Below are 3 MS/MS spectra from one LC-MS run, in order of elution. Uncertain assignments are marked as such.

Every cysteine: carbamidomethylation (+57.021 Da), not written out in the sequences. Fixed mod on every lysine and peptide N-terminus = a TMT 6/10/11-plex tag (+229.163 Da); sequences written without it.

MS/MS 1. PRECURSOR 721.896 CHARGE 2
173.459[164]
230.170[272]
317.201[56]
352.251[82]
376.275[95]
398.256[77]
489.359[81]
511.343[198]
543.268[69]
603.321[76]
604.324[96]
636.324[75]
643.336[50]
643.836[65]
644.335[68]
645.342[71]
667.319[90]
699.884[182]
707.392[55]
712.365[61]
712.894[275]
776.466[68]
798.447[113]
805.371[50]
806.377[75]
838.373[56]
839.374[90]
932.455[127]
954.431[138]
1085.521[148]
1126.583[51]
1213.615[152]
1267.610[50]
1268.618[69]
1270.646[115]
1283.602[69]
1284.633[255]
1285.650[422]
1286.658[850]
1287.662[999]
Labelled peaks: tag ion (230.170); b1 (317.201); y1 (376.275); y2 (489.359); b4 (645.342); precursor-H2O(2+) (712.894); y5 (798.447); b7 (954.431); y8 (1126.583)
First choice: SQAETGEIK plus a sodium ion in place of a proton (+21.982 Da), site not determined (confidence 40%)

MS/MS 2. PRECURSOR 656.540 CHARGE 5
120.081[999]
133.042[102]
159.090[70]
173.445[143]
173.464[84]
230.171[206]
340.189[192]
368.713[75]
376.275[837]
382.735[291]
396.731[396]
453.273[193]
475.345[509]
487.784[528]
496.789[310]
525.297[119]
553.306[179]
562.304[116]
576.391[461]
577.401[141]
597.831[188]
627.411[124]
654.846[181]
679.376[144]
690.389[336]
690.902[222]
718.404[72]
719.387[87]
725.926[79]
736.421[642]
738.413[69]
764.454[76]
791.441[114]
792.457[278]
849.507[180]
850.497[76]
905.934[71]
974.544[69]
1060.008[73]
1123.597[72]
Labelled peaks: Imm-F (120.081); Imm-C(cam) (133.042); tag ion (230.171); b5(2+) (340.189); y4(2+) (368.713); y1 (376.275); b6(2+) (396.731); b7(2+) (453.273); y2 (475.345); b8-H2O(2+) (487.784); b8(2+) (496.789); b3 (525.297); b9-H2O(2+) (553.306); b9(2+) (562.304); y3 (576.391); b10(2+) (597.831); b11(2+) (654.846); b5 (679.376); y4-H2O (718.404); y4-NH3 (719.387); y4 (736.421); b6 (792.457); y5 (849.507); b20-NH3(2+) (1060.008); b9 (1123.597)
First choice: HTGPGILSMANAGPNTN[+0.9840]GSQFFICTVK (confidence 70%); alternatively HTGPGILSMANAGPN[+0.9840]TNGSQFFICTVK (confidence 15%)

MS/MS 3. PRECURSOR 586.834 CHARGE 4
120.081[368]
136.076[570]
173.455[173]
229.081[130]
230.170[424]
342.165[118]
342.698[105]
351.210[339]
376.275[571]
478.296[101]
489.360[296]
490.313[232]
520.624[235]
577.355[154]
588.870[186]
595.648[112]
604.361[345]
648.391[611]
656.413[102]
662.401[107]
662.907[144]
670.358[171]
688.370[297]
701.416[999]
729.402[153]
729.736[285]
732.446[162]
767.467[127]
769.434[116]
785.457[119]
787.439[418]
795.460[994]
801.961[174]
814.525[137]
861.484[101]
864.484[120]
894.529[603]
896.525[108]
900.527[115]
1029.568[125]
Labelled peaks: none made
First choice: no confident match

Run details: The sample is from Arabidopsis thaliana. Experimental condition: material: seedling. Protease for the digest: trypsin. Mass spectrometer: Q Exactive. Fragmentation method: HCD.